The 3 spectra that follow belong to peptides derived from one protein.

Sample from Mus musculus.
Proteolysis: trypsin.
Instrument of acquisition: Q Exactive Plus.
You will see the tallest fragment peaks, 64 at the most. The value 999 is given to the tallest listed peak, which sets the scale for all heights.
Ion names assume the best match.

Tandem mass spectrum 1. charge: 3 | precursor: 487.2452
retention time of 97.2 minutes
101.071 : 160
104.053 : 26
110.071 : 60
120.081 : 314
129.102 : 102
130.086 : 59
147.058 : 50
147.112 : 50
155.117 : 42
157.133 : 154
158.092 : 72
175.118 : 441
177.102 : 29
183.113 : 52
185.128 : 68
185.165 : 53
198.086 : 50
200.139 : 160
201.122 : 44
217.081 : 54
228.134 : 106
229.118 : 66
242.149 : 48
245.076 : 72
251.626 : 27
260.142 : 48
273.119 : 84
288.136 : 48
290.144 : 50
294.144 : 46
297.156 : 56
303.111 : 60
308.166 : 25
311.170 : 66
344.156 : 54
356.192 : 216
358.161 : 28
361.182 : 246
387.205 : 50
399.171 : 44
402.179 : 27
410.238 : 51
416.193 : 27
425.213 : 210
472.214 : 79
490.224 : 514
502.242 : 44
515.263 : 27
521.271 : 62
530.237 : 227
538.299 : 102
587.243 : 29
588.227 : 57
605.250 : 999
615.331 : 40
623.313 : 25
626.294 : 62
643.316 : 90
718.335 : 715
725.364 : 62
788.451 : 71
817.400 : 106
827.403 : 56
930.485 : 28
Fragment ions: {"y1 +R": 175.118, "y2 +D": 290.144, "y3 +A": 361.182, "y4 +E": 490.224, "y5 +D": 605.250, "y6 +I": 718.335, "y7 +V": 817.400, "y8 +L": 930.485, "b2 +NL": 228.134, "b3 +Q": 356.192, "b4 +C[Propionamide]": 530.237, "b5 +L": 643.316, "y1-NH3": 158.092, "y2-NH3": 273.119, "y3-NH3": 344.156, "y4-H2O": 472.214, "y5-H2O": 587.243, "y5-NH3": 588.227, "b5-NH3": 626.294, "b6-NH3": 725.364, "a2": 200.139, "a4": 502.242, "int(ID-CO)": 201.122, "int(DE-CO)": 217.081, "int(ID)": 229.118, "int(LQ)": 242.149, "int(DE)": 245.076, "int(C[Propionamide]L-CO)": 260.142, "int(C[Propionamide]L)": 288.136, "int(QC[Propionamide])": 303.111, "int(IDE)": 358.161, "int(C[Propionamide]LV)": 387.205, "int(LQC[Propionamide])": 416.193, "int(QC[Propionamide]LV)": 515.263, "imm. Q": 101.071}
Leading candidate: NLQC[Propionamide]LVIDEADR (prob. 90%)

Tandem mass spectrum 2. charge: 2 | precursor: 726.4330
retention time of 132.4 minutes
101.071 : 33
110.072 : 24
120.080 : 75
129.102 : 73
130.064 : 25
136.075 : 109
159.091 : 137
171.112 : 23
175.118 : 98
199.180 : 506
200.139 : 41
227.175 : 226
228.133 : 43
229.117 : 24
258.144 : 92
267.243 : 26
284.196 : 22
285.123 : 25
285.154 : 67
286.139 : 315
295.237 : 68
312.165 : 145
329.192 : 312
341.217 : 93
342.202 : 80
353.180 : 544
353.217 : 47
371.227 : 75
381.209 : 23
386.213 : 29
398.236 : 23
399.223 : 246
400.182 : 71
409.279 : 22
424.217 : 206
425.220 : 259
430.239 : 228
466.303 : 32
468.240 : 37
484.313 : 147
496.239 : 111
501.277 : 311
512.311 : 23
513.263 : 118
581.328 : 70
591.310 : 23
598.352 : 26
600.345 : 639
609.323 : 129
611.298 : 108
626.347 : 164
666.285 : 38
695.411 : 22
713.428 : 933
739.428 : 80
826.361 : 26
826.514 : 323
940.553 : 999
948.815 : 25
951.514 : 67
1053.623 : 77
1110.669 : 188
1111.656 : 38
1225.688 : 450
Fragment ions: {"y1 +R": 175.118, "y3 +PG": 329.192, "y4 +T": 430.239, "y5 +A": 501.277, "y6 +V": 600.345, "y7 +I": 713.428, "y8 +I": 826.514, "y9 +N": 940.553, "y11 +GI": 1110.669, "y12 +N[Deamidated]": 1225.688, "b2 +LL": 227.175, "b3 +N[Deamidated]": 342.202, "b4 +G": 399.223, "b5 +I": 512.311, "b6 +N": 626.347, "b7 +I": 739.428, "y3-NH3": 312.165, "y7-H2O": 695.411, "b4-H2O": 381.209, "b6-NH3": 609.323, "a2": 199.180, "a4": 371.227, "a5": 484.313, "a6": 598.352, "int(GI)": 171.112, "int(IN-CO)": 200.139, "int(IN)": 228.133, "int(LN[Deamidated])": 229.117, "int(IVA)": 284.196, "int(GIN)": 285.154, "int(LN[Deamidated]G)": 286.139, "int(INI)": 341.217, "int(GINI)": 398.236, "int(N[Deamidated]GIN)": 400.182}
Leading candidate: LLN[Deamidated]GINIIVATPGR (prob. 99%)

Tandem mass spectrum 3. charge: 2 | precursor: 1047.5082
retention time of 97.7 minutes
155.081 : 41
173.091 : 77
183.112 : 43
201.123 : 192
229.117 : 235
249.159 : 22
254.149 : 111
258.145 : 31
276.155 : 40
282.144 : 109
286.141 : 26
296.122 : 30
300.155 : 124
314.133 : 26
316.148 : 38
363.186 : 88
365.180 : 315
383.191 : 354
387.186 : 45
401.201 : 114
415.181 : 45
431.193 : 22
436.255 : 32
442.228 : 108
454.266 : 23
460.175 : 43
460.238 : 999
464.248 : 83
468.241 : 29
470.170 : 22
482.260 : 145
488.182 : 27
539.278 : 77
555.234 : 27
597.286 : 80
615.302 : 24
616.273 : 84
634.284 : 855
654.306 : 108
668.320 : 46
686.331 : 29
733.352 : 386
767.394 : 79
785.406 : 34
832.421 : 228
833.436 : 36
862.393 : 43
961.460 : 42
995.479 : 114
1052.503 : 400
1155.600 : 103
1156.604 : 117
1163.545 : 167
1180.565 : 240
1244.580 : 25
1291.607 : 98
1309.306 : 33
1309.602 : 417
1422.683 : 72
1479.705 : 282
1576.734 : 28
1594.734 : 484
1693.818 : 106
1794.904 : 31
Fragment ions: {"y2 +EK": 276.155, "y3 +S": 363.186, "y4 +P": 460.238, "y5 +C[Propionamide]": 634.284, "y6 +V": 733.352, "y7 +V": 832.421, "y8 +Y": 995.479, "y9 +G": 1052.503, "y10 +Q": 1180.565, "y11 +E": 1309.602, "y12 +L": 1422.683, "y13 +G": 1479.705, "y14 +D": 1594.734, "y15 +V": 1693.818, "b2 +EV": 229.117, "b3 +A": 300.155, "b4 +T": 401.201, "b6 +VD": 615.302, "b8 +GL": 785.406, "y2-H2O": 258.145, "y4-H2O": 442.228, "y5-H2O": 616.273, "y10-NH3": 1163.545, "y14-H2O": 1576.734, "b3-H2O": 282.144, "b4-H2O": 383.191, "b5-H2O": 482.260, "b6-H2O": 597.286, "b7-H2O": 654.306, "b8-H2O": 767.394, "b12-H2O": 1244.580, "a2": 201.123, "int(AT-H2O)": 155.081, "int(AT)": 173.091, "int(DGL)": 286.141, "int(PSE-H2O)": 296.122, "int(PSE)": 314.133, "int(TVD)": 316.148, "int(ATVD)": 387.186, "int(DGLE)": 415.181, "int(C[Propionamide]PSE)": 488.182}
Leading candidate: EVATVDGLEQGYVVC[Propionamide]PSEK (prob. 90%)

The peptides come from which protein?
ATP-dependent RNA helicase DDX18 (Ddx18, Q8K363).

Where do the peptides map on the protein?
LLNGINIIVATPGR (288-301), NLQCLVIDEADR (316-327), EVATVDGLEQGYVVCPSEK (383-401).

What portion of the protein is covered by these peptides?
They account for 45 of the protein's 660 residues (7%).